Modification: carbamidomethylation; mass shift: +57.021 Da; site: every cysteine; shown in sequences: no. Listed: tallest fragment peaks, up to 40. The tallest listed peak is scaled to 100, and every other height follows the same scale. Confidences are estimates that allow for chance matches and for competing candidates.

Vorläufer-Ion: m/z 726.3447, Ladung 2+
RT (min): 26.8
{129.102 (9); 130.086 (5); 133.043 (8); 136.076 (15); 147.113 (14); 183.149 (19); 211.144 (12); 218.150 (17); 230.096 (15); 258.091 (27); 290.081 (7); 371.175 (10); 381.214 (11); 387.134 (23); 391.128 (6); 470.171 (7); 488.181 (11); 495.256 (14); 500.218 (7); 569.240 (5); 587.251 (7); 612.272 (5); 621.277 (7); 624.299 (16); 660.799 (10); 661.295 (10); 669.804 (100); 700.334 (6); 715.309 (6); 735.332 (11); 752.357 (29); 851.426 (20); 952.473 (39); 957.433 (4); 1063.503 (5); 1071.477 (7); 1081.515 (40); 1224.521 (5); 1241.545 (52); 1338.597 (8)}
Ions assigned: 129.102 is y1-H2O, 130.086 is y1-NH3, 133.043 is imm(C(cam)), 136.076 is imm(Y), 147.113 is y1, 183.149 is a2, 211.144 is b2, 218.150 is y2, 230.096 is internal-PC-CO, 258.091 is internal-PC, 290.081 is internal-CE, 371.175 is b3, 381.214 is y3, 387.134 is internal-PCE, 391.128 is internal-CET, 488.181 is internal-PCET, 495.256 is y4, 500.218 is b4, 587.251 is internal-PCETV, 612.272 is y10-H2O 2+, 621.277 is y10 2+, 624.299 is y5, 660.799 is y11-H2O 2+, 661.295 is y11-NH3 2+, 669.804 is y11 2+, 700.334 is b6, 715.309 is internal-PCETVQ, 735.332 is y6-NH3, 752.357 is y6, 851.426 is y7, 952.473 is y8, 957.433 is b8, 1063.503 is y9-H2O, 1071.477 is b9, 1081.515 is y9, 1224.521 is y10-NH3, 1241.545 is y10, 1338.597 is y11
Best hit: LPCETVQENYAK
ID confidence: confident, 99%
Calculated mass: 1450.6762 Da | Intensity explained: 98% | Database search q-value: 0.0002 | Measured neutral mass: 1450.675 Da | Order not fixed by the main ion series: none

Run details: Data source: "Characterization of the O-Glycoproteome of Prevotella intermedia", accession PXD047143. Sample species: Prevotella intermedia ATCC 25611 = DSM 20706. Recorded for this sample: strain: ATCC 25611. enzyme=trypsin. Acquired on Orbitrap Fusion Lumos with HCD.